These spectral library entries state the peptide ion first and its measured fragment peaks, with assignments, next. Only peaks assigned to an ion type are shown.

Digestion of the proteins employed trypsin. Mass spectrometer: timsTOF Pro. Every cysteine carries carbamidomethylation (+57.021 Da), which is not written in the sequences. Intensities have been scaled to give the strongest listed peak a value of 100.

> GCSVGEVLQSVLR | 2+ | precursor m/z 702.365
305.089 10 b3
373.169 12 SVGE internal
386.142 15 b4-H2O
404.152 7 b4
550.319 4 y10(2+)
602.355 19 y5
689.284 5 b7
715.437 49 y6
814.509 20 y7
943.547 16 y8
1000.569 100 y9
1186.659 9 y11
ID confidence: high, 99%